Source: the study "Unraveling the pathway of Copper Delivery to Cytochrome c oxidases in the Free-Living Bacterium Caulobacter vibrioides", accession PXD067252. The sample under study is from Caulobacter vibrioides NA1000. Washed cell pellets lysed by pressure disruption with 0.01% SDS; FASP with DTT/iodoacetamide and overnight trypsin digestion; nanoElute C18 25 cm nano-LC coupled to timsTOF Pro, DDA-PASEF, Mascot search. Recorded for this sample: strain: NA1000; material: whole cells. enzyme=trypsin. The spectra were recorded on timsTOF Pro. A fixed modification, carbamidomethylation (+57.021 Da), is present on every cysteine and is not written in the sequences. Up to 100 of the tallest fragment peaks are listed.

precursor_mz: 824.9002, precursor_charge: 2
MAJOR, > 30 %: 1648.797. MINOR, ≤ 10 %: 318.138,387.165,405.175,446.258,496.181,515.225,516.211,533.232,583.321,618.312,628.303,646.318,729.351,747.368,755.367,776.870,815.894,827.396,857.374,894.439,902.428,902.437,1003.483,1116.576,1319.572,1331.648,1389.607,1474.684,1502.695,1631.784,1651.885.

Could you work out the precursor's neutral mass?
Take the m/z, subtract 1.00728, multiply what remains by 2, and you get 1647.786 Da.

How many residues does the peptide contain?
Residue count: 15.

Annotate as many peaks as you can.
1648.797: prec
1389.607: b13
1003.483: y9
583.321: y5
646.318: b6
755.367: y7
533.232: b5
747.368: b7
815.894: prec-H2O²⁺
1502.695: b14
1116.576: y10
902.437: y8
405.175: b4
729.351: b7-H2O
446.258: y4
387.165: b4-H2O
628.303: b6-H2O
1331.648: y12
894.439: b8
515.225: b5-H2O
516.211: b5-NH3

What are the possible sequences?
- PGYSQLTFGDHDAIK	0.99

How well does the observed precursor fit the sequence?
The calculated m/z equals 824.9019; accordingly, the error equals -2.1 ppm.

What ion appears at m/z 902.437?
m/z 902.437 is due to y8, that is, the last 8 residues (FGDHDAIK), charge 1+.

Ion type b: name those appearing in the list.
b4, b5, b6, b7, b8, b13 and b14.